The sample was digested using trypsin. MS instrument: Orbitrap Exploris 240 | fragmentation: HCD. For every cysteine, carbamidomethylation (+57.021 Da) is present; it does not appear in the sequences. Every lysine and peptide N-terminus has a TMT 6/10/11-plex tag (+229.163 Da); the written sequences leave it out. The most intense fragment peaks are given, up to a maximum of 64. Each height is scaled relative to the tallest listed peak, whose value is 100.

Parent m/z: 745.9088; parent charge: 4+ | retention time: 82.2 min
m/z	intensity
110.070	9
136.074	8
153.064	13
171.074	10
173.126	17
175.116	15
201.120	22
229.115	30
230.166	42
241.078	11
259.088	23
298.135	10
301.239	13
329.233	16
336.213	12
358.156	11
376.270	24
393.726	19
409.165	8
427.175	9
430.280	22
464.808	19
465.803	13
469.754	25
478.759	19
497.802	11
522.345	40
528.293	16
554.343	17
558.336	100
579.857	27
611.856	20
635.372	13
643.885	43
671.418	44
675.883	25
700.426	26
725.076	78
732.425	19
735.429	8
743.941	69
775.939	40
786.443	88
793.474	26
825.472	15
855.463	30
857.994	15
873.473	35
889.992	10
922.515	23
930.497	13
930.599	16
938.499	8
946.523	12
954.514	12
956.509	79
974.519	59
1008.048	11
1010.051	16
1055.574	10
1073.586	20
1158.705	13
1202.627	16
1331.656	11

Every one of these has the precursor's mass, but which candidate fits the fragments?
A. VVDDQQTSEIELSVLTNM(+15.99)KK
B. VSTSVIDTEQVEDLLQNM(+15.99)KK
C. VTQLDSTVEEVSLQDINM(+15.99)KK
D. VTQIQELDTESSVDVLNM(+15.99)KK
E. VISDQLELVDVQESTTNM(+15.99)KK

The answer is VTQLDSTVEEVSLQDINM(+15.99)KK, option C.

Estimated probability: 99%
What each peak is: [(173.126, "TV-CO internal"), (201.120, "TV internal"), (229.115, "LD internal"), (230.166, "intact tag"), (241.078, "EE-H2O internal"), (259.088, "EE internal"), (301.239, "a1"), (329.233, "b1"), (358.156, "VEE internal"), (376.270, "y1"), (430.280, "b2"), (465.803, "y4-CH4SO(2+)"), (497.802, "y4(2+)"), (522.345, "y5-CH4SO(2+)"), (554.343, "y5(2+)"), (558.336, "b3"), (579.857, "y6-CH4SO(2+)"), (611.856, "y6(2+)"), (643.885, "y7-CH4SO(2+)"), (671.418, "b4"), (675.883, "y7(2+)"), (700.426, "y8-CH4SO(2+)"), (732.425, "y8(2+)"), (743.941, "y9-CH4SO(2+)"), (775.939, "y9(2+)"), (786.443, "b5"), (793.474, "y10-CH4SO(2+)"), (825.472, "y10(2+)"), (855.463, "b6-H2O"), (857.994, "y11-CH4SO(2+)"), (873.473, "b6"), (889.992, "y11(2+)"), (922.515, "y12-CH4SO(2+)"), (930.599, "y4-CH4SO"), (946.523, "a7"), (954.514, "y12(2+)"), (956.509, "b7-H2O"), (974.519, "b7"), (1055.574, "b8-H2O"), (1073.586, "b8"), (1158.705, "y6-CH4SO"), (1202.627, "b9"), (1331.656, "b10")]